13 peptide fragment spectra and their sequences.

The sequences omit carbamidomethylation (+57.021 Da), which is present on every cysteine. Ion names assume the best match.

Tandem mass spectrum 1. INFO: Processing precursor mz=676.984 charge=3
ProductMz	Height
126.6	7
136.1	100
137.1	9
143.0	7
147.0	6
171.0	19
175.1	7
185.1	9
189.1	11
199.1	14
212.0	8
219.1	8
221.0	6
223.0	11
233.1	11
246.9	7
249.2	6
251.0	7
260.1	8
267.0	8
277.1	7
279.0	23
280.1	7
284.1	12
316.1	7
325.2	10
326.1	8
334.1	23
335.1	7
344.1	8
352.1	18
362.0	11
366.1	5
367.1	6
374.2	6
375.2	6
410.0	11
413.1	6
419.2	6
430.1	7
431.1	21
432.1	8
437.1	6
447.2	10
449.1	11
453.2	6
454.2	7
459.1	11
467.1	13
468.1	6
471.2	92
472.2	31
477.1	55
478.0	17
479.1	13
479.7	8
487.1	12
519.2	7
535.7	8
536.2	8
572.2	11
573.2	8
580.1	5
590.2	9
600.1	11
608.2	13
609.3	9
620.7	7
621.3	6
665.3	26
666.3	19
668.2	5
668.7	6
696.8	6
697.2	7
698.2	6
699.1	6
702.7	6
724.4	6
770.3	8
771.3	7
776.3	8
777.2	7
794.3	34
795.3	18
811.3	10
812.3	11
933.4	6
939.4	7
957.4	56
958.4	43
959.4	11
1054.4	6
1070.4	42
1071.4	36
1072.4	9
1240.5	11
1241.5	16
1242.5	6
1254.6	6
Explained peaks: imm Y 136.1, y4 471.2, y8 957.4, b4-H2O 477.1, y8 isotope 958.4, y9 1070.4, y9 isotope 1071.4, y7 794.3, y4 isotope 472.2, y6 665.3, y7 isotope 795.3, a3 352.1, b4-H2O isotope 478.0, b2-H2O 199.1, a4 467.1, y5 608.2, y11 1240.5, b3-H2O 362.0, y5-H2O 590.2, y9 2+ 535.7, y7-H2O 776.3, y2 260.1, y11 2+ 620.7, y8-H2O 939.4, y4-NH3 454.2, y3 374.2, y4-H2O 453.2, y1 147.0, b9-H2O 1054.4
Possible sequences: {"ESYDMYGIIYEGHPNLK": "confident, 99%"}
Bonds covered: 10 of 16; Protein's organism: Trichodesmium erythraeum; Order taken from the database: E1-Y6, G7-I8

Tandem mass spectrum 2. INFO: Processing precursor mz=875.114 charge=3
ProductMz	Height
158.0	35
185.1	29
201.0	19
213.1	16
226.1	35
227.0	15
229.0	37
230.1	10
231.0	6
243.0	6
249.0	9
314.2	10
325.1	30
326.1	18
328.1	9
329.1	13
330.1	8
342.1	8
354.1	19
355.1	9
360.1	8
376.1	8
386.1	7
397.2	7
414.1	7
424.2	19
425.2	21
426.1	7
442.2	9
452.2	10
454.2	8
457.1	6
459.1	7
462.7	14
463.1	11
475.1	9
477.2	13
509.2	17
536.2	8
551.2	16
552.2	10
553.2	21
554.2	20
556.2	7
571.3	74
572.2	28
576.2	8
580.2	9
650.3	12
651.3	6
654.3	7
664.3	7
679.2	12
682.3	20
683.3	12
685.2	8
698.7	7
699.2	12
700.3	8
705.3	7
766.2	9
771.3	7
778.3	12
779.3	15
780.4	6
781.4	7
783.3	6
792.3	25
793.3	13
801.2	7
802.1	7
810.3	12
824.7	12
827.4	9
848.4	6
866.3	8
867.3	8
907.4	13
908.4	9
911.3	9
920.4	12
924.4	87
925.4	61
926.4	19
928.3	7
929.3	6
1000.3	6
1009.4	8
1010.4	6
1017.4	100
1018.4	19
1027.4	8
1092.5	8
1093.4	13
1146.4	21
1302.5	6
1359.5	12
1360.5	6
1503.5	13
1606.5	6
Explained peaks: y8 924.4, y5 571.3, y8 isotope 925.4, b2 229.0, y5 isotope 572.2, y5-H2O 553.2, y6-NH3 682.3, a2 201.0, y8 2+ 462.7, b4 477.2, y8-NH3 907.4, b12 2+ 679.2, y6 699.2, y7-NH3 810.3, b8-NH3 911.3, y7 827.4, y8-NH3 isotope 908.4, b6-H2O or y12 2+ 685.2, b9-H2O 1009.4, b9 1027.4, y3-H2O 342.1, y3 360.1, b3 376.1, b8 928.3, b4-H2O 459.1, y7 2+ 414.1, b5-H2O 556.2, y15 2+ 848.4
Possible sequences: {"VEFTPEPQVVETETLPQQPNNVK": "confident, 99%"}
Bonds covered: 11 of 22; Protein's organism: Trichodesmium erythraeum; Order taken from the database: V1-E2, P5-Q8, V10-T12, E13-L15, P19-N20, N21-K23

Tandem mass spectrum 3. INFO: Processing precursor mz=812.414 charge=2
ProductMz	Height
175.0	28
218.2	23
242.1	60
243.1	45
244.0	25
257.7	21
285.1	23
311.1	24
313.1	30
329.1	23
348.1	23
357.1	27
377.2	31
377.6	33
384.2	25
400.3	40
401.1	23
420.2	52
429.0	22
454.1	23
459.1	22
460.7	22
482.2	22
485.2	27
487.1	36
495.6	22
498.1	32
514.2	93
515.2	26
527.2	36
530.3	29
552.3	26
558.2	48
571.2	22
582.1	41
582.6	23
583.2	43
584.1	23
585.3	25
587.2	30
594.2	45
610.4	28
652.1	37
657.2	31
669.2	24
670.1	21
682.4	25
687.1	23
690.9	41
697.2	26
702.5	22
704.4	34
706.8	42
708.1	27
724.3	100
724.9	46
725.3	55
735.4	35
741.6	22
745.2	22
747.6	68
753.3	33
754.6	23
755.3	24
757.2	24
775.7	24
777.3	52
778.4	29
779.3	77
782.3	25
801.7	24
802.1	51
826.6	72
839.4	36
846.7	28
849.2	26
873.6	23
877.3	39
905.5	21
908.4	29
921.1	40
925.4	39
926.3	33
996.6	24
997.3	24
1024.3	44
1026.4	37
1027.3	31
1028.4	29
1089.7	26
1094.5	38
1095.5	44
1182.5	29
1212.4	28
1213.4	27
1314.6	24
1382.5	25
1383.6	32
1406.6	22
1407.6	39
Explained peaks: b2 242.1, y4 420.2, y5 583.2, y10 1182.5, y12 1382.5, b7-NH3 782.3, b3-H2O 311.1, b3 329.1, y2 218.2, b12 1406.6
Possible sequences: {"IQSLDNQELYTTAK": "probable, 90%"}
Bonds covered: 6 of 13; Protein's organism: Trichodesmium erythraeum; Order taken from the database: I1-Q2, D5-L9, A13-K14

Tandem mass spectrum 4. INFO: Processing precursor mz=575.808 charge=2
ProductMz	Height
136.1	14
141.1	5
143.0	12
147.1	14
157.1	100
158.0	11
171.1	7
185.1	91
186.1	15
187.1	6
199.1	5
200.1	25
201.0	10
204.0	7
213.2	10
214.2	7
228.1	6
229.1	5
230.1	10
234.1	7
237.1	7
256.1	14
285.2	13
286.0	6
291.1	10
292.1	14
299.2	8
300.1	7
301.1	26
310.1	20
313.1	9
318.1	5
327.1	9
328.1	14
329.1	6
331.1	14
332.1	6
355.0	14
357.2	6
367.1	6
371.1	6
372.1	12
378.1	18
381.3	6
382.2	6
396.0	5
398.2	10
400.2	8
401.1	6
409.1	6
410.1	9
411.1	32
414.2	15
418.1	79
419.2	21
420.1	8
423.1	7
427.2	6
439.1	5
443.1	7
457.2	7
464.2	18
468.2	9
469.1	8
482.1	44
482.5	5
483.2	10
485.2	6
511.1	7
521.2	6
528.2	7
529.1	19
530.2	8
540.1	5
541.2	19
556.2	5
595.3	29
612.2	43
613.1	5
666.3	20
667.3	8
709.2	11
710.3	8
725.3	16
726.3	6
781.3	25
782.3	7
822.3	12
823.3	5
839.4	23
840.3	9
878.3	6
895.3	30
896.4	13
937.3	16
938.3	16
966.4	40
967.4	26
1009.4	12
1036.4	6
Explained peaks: a2 157.1, b2 185.1, y4 482.1, y9 966.4, y3 411.1, y8 895.3, y5 595.3, y9 isotope 967.4, y7 781.3, y2 310.1, y6 666.3, y4-H2O 464.2, b3 256.1, imm Y 136.1, y2-H2O 292.1, y1 147.1, y8 isotope 896.4, y6 isotope 667.3, y7 isotope 782.3, a5 457.2, a6 528.2, a3 228.1, b5 485.2, y8-NH3 878.3, b6 556.2, y10 2+ 540.1
Possible sequences: {"ALANDAIATYK": "confident, 99%"}
Bonds covered: 10 of 10; Protein's organism: Trichodesmium erythraeum; Order taken from the database: none

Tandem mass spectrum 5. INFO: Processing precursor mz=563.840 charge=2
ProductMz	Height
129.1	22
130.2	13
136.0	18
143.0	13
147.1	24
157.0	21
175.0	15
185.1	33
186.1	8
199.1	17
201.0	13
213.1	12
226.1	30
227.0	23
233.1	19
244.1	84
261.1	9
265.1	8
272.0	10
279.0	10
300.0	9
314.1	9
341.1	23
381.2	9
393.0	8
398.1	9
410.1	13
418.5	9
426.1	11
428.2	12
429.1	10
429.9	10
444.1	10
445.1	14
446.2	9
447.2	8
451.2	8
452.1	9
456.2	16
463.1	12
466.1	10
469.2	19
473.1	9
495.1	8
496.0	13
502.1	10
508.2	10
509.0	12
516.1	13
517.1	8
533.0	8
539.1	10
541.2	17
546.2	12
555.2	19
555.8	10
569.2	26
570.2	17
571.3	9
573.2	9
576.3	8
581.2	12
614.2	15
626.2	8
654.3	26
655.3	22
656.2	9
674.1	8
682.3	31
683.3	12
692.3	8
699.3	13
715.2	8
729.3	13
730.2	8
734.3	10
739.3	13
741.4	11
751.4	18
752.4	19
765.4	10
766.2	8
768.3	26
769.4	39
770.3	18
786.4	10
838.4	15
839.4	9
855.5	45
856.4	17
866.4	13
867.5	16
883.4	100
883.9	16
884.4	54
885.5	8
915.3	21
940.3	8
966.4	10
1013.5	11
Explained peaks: b7 883.4, y2 244.1, a7 855.5, b6 769.4, b5 682.3, y2-H2O 226.1, b4 569.2, y6-NH3 or a5 654.3, y1 147.1, y3-NH3 341.1, a1 or y1-H2O 129.1, b6-NH3 752.4, b6-H2O 751.4, b6 isotope 770.3, b3 456.2, y4 445.1, b7-NH3 866.4, b5 isotope 683.3, a3 or y4-NH3 428.2
Possible sequences: {"RWLLISNPK": "confident, 99%"}
Bonds covered: 6 of 8; Protein's organism: Trichodesmium erythraeum; Order taken from the database: R1-L3

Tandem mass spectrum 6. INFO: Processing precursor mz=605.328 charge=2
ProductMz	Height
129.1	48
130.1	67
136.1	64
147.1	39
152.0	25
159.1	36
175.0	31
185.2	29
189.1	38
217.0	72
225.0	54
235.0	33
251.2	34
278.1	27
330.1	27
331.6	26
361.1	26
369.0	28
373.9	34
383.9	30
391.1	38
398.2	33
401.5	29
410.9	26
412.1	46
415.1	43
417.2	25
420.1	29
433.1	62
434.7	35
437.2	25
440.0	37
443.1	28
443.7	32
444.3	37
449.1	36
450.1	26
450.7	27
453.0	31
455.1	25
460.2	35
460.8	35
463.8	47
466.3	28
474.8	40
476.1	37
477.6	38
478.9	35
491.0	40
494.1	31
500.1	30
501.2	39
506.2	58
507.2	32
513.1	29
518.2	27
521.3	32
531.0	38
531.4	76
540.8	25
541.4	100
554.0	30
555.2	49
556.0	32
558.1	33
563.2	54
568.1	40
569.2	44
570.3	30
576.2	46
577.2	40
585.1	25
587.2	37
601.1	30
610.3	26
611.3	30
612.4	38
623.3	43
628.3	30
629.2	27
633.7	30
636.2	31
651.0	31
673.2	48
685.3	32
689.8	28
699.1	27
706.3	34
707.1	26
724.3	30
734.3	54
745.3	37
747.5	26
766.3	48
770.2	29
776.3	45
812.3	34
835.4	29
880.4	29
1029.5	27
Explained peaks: y5 541.4, b2 217.0, b7 766.3, y1-H2O 129.1, y1 147.1, a2 189.1, y4 444.3, y8 880.4, b3 330.1, y7-H2O 747.5, a4 417.2
Possible sequences: {"SELDSHPLLAK": "probable, 90%"}
Bonds covered: 5 of 10; Protein's organism: Trichodesmium erythraeum; Order taken from the database: S1-E2, D4-H6, L8-A10

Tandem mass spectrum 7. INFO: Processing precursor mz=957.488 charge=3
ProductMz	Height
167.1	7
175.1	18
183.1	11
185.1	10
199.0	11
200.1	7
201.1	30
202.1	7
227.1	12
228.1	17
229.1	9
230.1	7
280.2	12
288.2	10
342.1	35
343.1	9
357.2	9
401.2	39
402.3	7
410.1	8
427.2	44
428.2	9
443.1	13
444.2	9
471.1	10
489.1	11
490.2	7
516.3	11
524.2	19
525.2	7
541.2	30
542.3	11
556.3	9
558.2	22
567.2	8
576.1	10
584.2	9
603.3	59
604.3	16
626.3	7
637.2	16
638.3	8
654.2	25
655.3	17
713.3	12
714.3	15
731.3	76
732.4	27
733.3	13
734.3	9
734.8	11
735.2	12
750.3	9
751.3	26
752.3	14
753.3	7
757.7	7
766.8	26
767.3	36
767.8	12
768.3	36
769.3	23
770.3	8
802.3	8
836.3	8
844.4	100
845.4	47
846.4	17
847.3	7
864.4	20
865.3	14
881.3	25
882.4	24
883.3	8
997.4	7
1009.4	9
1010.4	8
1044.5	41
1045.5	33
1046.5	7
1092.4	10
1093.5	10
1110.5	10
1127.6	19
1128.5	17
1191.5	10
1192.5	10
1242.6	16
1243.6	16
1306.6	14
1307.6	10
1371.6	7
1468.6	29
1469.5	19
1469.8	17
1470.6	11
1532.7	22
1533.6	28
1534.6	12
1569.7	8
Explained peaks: y7 844.4, y6 731.3, y5 603.3, y7 isotope 845.4, y9 1044.5, y3 401.2, y13 2+ 767.3, y9 isotope 1045.5, y3 2+ or a2 201.1, y6 isotope 732.4, b7-H2O 751.3, y15 2+ 881.3, y13 1532.7, b8-H2O 864.4, y1 175.1, b6-H2O 637.2, y5 isotope 604.3, y6-NH3 714.3, y11 1306.6, y6-H2O 713.3, y4 516.3, b10-NH3 1092.4, y10 1191.5, y2 288.2, y11 isotope 1307.6, b6-H2O isotope 638.3, y3 isotope 402.3, y24 2+ 1371.6, y13-H2O 2+ 757.7
Possible sequences: {"EVPSLENLNIQTPEDM[+15.9949]SLLQSDLLR": "probable, 85%", "EVPSELNLNIQTPEDM[+15.9949]SLLQSDLLR": "unlikely, 10%"}
The order of two neighbouring residues is in doubt.
Bonds covered: 13 of 24; Protein's organism: Trichodesmium erythraeum; Order taken from the database: V2-I10, Q11-T12, P13-E14, S17-L18

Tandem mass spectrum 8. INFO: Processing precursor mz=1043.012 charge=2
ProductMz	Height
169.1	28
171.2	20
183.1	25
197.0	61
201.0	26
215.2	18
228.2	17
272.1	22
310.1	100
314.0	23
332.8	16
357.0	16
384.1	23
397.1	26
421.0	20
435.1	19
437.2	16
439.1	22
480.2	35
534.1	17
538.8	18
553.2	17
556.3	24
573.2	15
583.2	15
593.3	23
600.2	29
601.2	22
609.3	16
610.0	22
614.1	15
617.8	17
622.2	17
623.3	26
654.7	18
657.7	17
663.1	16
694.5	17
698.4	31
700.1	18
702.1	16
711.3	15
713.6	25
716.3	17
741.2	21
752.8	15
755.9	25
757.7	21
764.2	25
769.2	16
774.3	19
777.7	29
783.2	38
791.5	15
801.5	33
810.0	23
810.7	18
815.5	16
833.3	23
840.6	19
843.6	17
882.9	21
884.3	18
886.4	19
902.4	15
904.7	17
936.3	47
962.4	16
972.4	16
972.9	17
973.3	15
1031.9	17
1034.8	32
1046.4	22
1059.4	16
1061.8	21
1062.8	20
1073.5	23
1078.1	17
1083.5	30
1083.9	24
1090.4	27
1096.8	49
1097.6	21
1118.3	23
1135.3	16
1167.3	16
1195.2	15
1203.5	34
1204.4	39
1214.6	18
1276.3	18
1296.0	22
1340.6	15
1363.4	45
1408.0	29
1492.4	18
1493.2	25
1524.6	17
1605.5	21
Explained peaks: y10 1363.4, b5 480.2, y9 1203.5, parent-NH3 2+ 1034.8, y4 600.2, y8 1090.4, b6 593.3, y12 1605.5, b2 171.2, y11 1492.4, a7 694.5, y7 962.4, y3 437.2, y4-NH3 583.2
Possible sequences: {"AVPVLIECLQCSDYYVR": "probable, 90%"}
Bonds covered: 9 of 16; Protein's organism: Trichodesmium erythraeum; Order taken from the database: A1-V2, P3-L5, C11-D13, Y15-R17

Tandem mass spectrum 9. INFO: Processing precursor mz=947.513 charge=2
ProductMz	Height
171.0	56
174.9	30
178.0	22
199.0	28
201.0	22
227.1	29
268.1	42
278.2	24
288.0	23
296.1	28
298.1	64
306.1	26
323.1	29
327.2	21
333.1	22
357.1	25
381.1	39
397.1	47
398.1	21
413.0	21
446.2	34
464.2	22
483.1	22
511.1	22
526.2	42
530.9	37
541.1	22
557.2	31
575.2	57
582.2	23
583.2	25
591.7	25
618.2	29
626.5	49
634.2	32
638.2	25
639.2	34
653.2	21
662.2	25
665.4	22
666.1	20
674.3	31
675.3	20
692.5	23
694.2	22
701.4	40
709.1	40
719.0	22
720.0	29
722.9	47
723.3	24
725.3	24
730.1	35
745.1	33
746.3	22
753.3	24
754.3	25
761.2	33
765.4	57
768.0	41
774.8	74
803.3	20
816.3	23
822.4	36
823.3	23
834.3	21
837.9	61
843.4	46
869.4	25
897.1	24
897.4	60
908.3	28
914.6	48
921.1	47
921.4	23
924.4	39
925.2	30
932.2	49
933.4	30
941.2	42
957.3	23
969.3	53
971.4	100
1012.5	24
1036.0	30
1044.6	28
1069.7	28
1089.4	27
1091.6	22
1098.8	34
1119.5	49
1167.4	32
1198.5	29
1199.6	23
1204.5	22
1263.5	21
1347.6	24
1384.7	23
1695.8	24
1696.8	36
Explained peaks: y9 971.4, y17 2+ 897.4, y5 575.2, a2 171.0, b4 397.1, a3 268.1, y4 446.2, y6 674.3, y11 1198.5, b3 296.1, b2 199.0, b3-H2O 278.2, y16 1695.8, y11 isotope 1199.6, y13 1384.7, b11 1091.6, y3 333.1, y7 803.3
Possible sequences: {"TPPTISVNLPAEVEIGEK": "confident, 99%"}
Bonds covered: 12 of 17; Protein's organism: Trichodesmium erythraeum; Order taken from the database: S6-V7, N8-L9, P10-A11, G16-K18

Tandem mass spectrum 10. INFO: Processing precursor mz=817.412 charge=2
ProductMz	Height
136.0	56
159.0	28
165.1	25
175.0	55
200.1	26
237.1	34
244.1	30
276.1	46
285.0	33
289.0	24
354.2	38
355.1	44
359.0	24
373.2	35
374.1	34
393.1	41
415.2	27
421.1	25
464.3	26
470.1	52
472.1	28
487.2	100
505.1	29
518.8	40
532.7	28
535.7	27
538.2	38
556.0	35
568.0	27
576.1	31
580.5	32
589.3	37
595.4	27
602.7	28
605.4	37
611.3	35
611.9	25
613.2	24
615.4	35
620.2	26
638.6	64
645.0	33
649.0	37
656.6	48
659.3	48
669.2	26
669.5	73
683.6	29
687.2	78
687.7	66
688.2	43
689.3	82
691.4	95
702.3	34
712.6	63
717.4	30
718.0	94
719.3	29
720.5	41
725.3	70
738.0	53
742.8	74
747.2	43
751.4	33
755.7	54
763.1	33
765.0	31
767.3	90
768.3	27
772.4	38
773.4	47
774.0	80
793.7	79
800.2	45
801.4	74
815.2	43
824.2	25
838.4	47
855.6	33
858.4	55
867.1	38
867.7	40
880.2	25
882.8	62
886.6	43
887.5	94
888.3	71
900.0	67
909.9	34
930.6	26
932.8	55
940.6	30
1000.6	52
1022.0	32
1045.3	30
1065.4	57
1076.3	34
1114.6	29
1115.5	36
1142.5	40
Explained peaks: y4 487.2, y8 887.5, y6 687.2, y1 175.0, y9 1000.6, b2 276.1, y7 800.2, b6 747.2, y10 1114.6, a6 719.3, y6-H2O 669.2
Possible sequences: {"FQDENISLSLPSQR": "probable, 90%"}
Bonds covered: 8 of 13; Protein's organism: Trichodesmium erythraeum; Order taken from the database: F1-Q2, D3-E4, S9-L10, P11-Q13

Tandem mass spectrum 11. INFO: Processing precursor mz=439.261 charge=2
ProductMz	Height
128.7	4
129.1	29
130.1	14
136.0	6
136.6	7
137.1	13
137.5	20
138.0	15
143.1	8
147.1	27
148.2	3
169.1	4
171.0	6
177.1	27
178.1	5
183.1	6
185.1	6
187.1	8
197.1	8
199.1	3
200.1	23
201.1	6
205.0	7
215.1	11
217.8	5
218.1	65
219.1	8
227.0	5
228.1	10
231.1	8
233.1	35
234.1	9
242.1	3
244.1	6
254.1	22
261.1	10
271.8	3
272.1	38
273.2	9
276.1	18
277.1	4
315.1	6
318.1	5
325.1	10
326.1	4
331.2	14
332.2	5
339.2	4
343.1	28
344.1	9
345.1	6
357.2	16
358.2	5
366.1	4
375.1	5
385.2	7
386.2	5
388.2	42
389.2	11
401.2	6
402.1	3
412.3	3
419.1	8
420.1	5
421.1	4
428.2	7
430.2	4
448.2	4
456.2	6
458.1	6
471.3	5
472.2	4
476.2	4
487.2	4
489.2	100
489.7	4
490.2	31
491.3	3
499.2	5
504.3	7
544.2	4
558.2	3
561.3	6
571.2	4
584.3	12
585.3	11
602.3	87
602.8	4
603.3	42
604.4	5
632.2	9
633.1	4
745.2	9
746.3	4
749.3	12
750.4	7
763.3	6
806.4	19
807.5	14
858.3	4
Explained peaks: y5 489.2, y6 602.3, y2 218.1, y4 388.2, b2 129.1, y1 147.1, y2-H2O 200.1, y8 806.4, b3 276.1, y3 331.2, y7 749.3, y6-H2O 584.3, y7 isotope 750.4, y5-H2O 471.3
Possible sequences: {"AGFLTGIAK": "confident, 99%"}
Bonds covered: 8 of 8; Protein's organism: Trichodesmium erythraeum; Order taken from the database: none

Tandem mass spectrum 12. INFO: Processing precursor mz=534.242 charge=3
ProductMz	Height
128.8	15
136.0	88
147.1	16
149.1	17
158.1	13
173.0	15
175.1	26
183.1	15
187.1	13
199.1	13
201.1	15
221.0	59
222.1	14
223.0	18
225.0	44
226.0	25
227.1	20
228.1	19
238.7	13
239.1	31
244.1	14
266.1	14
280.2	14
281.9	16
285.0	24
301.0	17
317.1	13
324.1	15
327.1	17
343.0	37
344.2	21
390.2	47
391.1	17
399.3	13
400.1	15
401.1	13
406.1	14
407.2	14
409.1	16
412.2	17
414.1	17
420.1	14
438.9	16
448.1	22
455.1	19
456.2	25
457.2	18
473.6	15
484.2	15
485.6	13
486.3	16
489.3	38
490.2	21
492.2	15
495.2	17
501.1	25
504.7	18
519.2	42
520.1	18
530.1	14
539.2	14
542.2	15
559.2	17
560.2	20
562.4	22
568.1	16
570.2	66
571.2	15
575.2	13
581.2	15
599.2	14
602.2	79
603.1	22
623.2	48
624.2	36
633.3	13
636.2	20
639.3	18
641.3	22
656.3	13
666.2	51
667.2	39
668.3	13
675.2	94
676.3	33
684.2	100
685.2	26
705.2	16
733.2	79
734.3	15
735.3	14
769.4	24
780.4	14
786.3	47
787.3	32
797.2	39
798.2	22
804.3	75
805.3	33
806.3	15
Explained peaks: imm Y 136.0, y9 2+ 602.2, b7 804.3, y5 666.2, y3 390.2, y4 519.2, y6 797.2, b7 isotope 805.3, y1 175.1, b6 641.3, y6 isotope 798.2, y4 isotope 520.1, y3 isotope 391.1, b5-NH3 495.2, b3-NH3 324.1, y6 2+ 399.3, y1-NH3 158.1
Possible sequences: {"QVLGNEYMM[+15.9949]ESQR": "probable, 90%", "QVLGNEYM[+15.9949]MESQR": "unlikely, 10%"}
These differ only in where the modification sits.
Bonds covered: 7 of 12; Protein's organism: Trichodesmium erythraeum; Order taken from the database: Q1-G4, N5-E6, S11-Q12

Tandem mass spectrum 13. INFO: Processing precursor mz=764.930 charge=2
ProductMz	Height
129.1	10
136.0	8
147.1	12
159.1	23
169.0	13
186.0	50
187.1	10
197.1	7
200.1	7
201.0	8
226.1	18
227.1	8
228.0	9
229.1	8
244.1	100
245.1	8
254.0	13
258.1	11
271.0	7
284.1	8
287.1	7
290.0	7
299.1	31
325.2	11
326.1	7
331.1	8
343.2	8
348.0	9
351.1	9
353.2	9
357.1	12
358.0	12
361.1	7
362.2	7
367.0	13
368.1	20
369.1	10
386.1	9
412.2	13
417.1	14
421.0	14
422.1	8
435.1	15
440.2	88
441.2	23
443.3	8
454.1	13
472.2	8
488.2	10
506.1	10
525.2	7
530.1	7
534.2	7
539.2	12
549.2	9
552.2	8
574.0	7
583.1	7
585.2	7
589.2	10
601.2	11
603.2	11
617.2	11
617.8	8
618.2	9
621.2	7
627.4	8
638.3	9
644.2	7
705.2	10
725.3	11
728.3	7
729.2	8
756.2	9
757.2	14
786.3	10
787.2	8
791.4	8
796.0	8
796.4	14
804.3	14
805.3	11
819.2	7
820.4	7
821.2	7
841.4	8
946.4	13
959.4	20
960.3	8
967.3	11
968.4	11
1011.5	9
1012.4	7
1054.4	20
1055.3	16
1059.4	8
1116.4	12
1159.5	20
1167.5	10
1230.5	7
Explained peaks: y2 244.1, y4 440.2, b2 186.0, b3 299.1, imm W 159.1, y4 isotope 441.2, y10 1159.5, y8 959.4, y2-H2O 226.1, b8 804.3, y7 796.4, b2-NH3 169.0, y5 539.2, y1 147.1, y3-H2O 325.2, y6 725.3, b8-H2O 786.3, y1-H2O 129.1, b4-NH3 353.2, b6-H2O 552.2, imm Y 136.0, y3 343.2, y8 isotope 960.3, a3 271.0, y11 1230.5
Possible sequences: {"ANLASLYAWVPVPK": "confident, 99%"}
Bonds covered: 11 of 13; Protein's organism: Trichodesmium erythraeum; Order taken from the database: A1-N2, S5-L6

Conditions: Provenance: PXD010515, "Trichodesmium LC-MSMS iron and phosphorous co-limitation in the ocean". Sample from Trichodesmium erythraeum IMS101. Experimental condition: strain: IMS101. Cleavage enzyme: trypsin. Instrument | Orbitrap Fusion. Fragments were measured at unit resolution, so match them within 0.5 m/z.